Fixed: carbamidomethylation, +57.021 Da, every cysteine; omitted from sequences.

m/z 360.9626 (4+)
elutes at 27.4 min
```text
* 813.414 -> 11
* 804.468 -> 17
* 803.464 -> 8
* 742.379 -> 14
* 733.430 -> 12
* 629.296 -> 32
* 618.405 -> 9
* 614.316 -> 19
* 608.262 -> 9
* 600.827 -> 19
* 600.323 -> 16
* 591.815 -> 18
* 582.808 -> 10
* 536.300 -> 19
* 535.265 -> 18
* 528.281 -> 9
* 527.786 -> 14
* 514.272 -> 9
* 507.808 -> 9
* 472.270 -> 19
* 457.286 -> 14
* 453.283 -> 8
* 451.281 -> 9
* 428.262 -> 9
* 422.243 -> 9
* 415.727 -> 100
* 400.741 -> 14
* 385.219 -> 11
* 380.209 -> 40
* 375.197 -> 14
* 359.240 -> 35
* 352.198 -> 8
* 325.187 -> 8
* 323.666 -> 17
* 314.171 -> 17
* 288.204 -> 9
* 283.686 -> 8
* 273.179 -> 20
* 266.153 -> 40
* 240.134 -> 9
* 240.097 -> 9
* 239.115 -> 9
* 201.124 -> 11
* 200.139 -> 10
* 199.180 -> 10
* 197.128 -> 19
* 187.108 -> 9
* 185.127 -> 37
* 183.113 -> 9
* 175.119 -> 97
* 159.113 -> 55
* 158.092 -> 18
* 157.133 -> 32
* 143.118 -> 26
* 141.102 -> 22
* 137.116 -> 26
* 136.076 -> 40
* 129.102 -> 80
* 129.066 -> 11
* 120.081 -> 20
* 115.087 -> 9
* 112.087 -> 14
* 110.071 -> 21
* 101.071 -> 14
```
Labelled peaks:
- 101.071: immonium Q
- 112.087: immonium R-17
- 158.092: y1-17
- 175.119: y1
- 266.153: y4(2+)
- 323.666: y5(2+)
- 375.197: y3
- 380.209: y6(2+)
- 385.219: internal KQQ
- 415.727: y7(2+)
- 472.270: y8(2+)
- 514.272: y4-17
- 527.786: y9-17(2+)
- 536.300: y9(2+)
- 591.815: y10-17(2+)
- 600.323: y10(2+)
- 600.827: y10(2+) M+1
- 629.296: y5-17
- 742.379: y6-17
- 813.414: y7-17
ID: IKQQIALDRAER, probability 99%
Calculated mass: 1439.8209 Da; Precursor error: +0.3 ppm; Cleavages seen: 9 of 11; Species: Homo sapiens; Neutral mass: 1439.821 Da; Order taken from the database: I1-K2, A10-E11

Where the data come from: Sample origin: Homo sapiens. Recorded for this sample: material: breast tumour tissue (FFPE) spiked with super-SILAC mix. Protein digestion was performed with trypsin. The spectra were recorded with HCD fragmentation.